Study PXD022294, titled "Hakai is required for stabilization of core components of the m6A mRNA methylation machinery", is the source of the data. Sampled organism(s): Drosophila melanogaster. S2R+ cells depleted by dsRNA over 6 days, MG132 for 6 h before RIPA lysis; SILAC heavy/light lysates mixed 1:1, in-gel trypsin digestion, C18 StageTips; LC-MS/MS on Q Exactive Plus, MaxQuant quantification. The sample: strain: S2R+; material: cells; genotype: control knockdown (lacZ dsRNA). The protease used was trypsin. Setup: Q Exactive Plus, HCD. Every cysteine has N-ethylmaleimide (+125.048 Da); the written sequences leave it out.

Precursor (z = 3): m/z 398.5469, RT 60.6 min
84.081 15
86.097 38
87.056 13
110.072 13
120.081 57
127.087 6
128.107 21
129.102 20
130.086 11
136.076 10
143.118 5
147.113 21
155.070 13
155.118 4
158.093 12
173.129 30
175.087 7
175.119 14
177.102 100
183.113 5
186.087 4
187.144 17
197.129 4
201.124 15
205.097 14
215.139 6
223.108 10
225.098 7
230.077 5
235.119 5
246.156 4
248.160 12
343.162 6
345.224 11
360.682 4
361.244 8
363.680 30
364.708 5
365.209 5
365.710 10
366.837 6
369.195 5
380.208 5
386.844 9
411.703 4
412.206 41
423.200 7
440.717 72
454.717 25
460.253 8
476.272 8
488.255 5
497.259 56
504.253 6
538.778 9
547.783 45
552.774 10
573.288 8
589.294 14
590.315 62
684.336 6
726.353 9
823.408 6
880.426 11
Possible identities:
1. VTLGPHEDVAR	0.99
PTMs: none
Error: -1.0 ppm
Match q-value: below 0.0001
From protein: LD40758p (Rassf, Q9VCQ7)
Position in protein: 729-739
Organism: Drosophila melanogaster
Peak assignments: 86.097 [L/I immonium] | 110.072 [H immonium] | 158.093 [y(1)-NH3] | 173.129 [a(2)] | 175.119 [y(1)] | 183.113 [b(2)-H2O] | 187.144 [internal-TL-CO] | 197.129 [internal-TL-H2O] | 201.124 [b(2)] | 215.139 [internal-TL] | 235.119 [internal-PH] | 246.156 [y(2)] | 345.224 [y(3)] | 363.680 [y(6)++] | 412.206 [y(7)++] | 440.717 [y(8)++] | 460.253 [y(4)] | 488.255 [y(9)-H2O++] | 497.259 [y(9)++] | 538.778 [y(10)-H2O++] | 547.783 [y(10)++] | 589.294 [y(5)] | 726.353 [y(6)] | 823.408 [y(7)] | 880.426 [y(8)]